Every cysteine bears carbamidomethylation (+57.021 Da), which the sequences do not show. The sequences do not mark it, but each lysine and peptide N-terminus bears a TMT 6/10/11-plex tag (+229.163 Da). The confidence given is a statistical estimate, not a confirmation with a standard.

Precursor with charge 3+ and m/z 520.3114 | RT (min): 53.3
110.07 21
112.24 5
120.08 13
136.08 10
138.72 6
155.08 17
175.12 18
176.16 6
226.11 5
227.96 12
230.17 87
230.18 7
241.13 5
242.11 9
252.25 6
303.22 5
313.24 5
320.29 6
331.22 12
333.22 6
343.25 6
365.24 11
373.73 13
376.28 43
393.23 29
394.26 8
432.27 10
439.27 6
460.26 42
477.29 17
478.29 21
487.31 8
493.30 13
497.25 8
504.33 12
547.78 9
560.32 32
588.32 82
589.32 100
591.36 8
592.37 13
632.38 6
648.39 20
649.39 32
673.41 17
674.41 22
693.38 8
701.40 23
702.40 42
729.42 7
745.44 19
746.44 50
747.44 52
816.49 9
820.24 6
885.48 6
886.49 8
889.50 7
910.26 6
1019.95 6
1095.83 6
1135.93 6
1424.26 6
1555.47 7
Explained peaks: 376.28 = y1, 504.33 = y2, 591.36 = y3, 648.39 = y4, 745.44 = y5, 331.22 = b1, 460.26 = b2, 588.32 = b3, 701.40 = b4, 487.31 = y2-NH3, 303.22 = a1, 432.27 = a2, 560.32 = a3, 673.41 = a4, 242.11 = internal PGS, 230.17 = cleaved tag
Proposed peptide: TEQLIPGSQK, very high
Monoisotopic mass: 1557.9132 Da; Precursor mass error: -0.5 ppm; Explained intensity: 38%; Backbone bonds with an ion: 9 of 9; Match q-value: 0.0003; From protein: Myosin heavy chain 95F (jar, Q01989); Location: 286-295; Species: Drosophila melanogaster; Observed mass: 1557.912 Da; Order not shown by the fragments: none

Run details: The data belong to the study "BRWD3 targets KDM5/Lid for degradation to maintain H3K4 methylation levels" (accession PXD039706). In terms of species, the sample is from Drosophila melanogaster. Conditions of this sample: material: embryos; time: 18-24 h after egg laying; extract: anti-HA immunoprecipitation; mixed conditions: BRWD3-HA IP and Oregon-R control IP, 3 replicates each. Digest: trypsin. Acquisition: HCD on Orbitrap Fusion.